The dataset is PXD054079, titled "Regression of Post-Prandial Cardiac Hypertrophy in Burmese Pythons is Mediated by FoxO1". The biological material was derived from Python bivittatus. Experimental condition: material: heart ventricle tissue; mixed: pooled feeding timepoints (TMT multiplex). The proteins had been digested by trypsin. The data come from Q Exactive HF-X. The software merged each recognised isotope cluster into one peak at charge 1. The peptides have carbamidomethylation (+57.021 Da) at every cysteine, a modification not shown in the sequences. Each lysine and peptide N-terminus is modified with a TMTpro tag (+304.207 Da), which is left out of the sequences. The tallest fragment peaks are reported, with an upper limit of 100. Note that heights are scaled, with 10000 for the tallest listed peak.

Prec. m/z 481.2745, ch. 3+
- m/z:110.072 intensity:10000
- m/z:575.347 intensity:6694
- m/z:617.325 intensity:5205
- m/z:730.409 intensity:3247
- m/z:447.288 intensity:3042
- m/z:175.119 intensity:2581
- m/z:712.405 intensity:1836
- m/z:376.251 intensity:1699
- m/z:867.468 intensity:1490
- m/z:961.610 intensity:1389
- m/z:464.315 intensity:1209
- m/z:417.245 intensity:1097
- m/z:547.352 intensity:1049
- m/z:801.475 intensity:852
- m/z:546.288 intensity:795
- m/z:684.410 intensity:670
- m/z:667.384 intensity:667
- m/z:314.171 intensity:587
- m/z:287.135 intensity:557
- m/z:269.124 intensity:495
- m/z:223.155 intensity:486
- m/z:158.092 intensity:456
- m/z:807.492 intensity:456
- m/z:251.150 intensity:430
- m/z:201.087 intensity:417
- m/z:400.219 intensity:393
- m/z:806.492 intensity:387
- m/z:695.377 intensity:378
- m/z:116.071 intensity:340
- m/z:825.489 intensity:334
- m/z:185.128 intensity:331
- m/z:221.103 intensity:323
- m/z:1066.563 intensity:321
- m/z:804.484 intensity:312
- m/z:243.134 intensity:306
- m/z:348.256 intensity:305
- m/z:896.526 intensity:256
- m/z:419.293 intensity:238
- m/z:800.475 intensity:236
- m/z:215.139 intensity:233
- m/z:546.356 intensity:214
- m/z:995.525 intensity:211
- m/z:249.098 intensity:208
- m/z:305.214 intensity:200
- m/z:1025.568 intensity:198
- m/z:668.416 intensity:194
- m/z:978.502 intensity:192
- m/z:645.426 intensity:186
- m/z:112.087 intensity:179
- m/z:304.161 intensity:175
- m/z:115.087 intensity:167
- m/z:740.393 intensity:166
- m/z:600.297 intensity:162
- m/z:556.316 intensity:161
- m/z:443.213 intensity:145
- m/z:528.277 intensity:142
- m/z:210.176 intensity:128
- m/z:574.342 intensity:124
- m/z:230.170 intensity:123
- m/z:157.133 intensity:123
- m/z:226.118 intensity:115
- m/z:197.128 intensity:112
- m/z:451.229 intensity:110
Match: AAQHLAEIER [0.99]
Molecular formula: C56[13C]7H105N17[15N]2O19
Monoisotopic mass: 1440.8010 Da
Error: +0.5 ppm
Intensity explained: 85%
Observed mass: 1440.802 Da
Residues whose order the peaks leave open: none
Fragment assignments:
immonium H	110.07
immonium R-NH3	112.09
internal-LA-CO	157.13
y1-NH3	158.09
y1	175.12
internal-LA	185.13
internal-AE	201.09
internal-EI-CO	215.14
internal-HL-CO	223.16
internal-EI	243.13
internal-HL	251.15
y2-NH3	287.14
y2	304.16
intact tag	305.21
internal-LAE	314.17
a1	348.26
b1	376.25
y3-NH3	400.22
y3	417.25
a2	419.29
internal-AEIE	443.21
b2	447.29
internal-HLAE	451.23
y4-H2O	528.28
y4	546.29
a3	547.35
b3	575.35
y5-NH3	600.30
y5	617.33
a4	684.41
b4-NH3	695.38
b4	712.41
y6	730.41
b5	825.49
y7	867.47
b6	896.53
y8-NH3	978.50
y8	995.53
b7	1025.57
y9	1066.56